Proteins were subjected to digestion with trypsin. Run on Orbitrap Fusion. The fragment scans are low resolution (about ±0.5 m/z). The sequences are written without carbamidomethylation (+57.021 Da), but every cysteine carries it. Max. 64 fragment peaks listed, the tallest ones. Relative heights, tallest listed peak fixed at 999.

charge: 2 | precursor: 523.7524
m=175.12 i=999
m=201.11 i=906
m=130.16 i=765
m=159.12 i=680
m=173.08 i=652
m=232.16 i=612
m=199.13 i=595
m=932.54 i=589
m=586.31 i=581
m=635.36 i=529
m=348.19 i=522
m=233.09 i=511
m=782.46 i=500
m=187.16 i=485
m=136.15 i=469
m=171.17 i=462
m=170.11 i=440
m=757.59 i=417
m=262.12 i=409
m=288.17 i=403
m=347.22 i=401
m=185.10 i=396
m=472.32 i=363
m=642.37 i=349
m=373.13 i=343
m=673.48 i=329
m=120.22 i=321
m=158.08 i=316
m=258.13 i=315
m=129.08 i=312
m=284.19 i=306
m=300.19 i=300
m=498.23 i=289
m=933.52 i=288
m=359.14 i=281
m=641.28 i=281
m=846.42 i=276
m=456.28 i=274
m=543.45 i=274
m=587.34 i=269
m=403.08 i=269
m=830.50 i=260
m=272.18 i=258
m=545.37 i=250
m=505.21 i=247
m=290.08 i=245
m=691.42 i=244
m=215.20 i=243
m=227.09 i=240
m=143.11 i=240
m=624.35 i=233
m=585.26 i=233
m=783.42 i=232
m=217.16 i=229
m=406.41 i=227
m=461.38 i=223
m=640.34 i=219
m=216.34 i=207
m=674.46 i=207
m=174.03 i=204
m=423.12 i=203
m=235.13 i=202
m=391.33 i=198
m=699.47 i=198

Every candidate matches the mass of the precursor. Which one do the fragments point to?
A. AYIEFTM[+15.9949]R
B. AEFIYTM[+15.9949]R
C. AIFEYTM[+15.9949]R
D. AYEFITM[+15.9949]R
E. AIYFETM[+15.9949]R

Best fit: B
The b and y ions that match come to 7 for A, 9 for B, 6 for C, 5 for D and 6 for E.

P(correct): 99%
Interpreted peaks:
y1: 175.12
y3: 423.12
y4: 586.31
y5: 699.47
y6: 846.42
b2: 201.11
b3: 348.19
b4: 461.38
b5: 624.35
a2: 173.08
Imm-F: 120.22
Imm-Y: 136.15
y4 M+1: 587.34